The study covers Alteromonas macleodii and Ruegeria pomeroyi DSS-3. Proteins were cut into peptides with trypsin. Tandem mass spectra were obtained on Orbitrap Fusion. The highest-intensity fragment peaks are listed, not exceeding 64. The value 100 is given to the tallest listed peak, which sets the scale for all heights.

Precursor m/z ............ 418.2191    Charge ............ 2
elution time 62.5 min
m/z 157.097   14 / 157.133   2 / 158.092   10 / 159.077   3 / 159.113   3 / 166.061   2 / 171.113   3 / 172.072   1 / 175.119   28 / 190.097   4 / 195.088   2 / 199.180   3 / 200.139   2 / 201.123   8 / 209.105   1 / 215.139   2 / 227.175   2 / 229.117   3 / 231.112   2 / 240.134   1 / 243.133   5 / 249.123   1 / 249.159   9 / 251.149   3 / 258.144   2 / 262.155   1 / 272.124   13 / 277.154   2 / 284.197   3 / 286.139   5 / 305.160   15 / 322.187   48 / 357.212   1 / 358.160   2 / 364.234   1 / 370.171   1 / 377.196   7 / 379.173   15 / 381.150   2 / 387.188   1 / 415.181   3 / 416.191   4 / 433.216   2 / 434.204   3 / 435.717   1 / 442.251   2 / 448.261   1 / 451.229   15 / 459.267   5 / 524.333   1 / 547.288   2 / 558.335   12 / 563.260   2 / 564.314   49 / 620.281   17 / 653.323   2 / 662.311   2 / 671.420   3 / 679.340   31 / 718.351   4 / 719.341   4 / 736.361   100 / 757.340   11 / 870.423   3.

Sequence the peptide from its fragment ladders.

The 2+ precursor ion, m/z 418.2191, has neutral mass 834.424 Da.

Take water plus a proton (19.018) as the start and read the y series from the C-terminus:
y1 175.119: +156.101 = R
y2 322.187: +147.068 = F
y3 451.229: +129.042 = E
y4 564.314: +113.085 = L/I
y5 679.340: +115.026 = D
y6 736.361: +57.021 = G
The whole peptide (MH+) lies 99.07 above the last y ion, matching V

The b-ion series, read from the N-terminus, with a start of 1.007 (one proton):
b? 157.097: +156.090 = a gap (could be R, or G + V, in either order)
b? 272.124: +115.027 = D

Calculated mass 834.424 Da; matched peptide VGDLEFR. Note that the steps do not separate L from I.

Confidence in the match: secure, 99%
Peak assignments: 157.097 b2 | 158.092 y1-NH3 | 175.119 y1 | 201.123 internal DL-CO | 215.139 internal LE-CO | 229.117 internal DL | 243.133 internal LE | 272.124 b3 | 286.139 internal GDL | 305.160 y2-NH3 | 322.187 y2 | 358.160 internal DLE | 415.181 internal GDLE | 433.216 y3-H2O | 434.204 y3-NH3 | 451.229 y3 | 547.288 y4-NH3 | 564.314 y4 | 662.311 y5-NH3 | 679.340 y5 | 718.351 y6-H2O | 719.341 y6-NH3 | 736.361 y6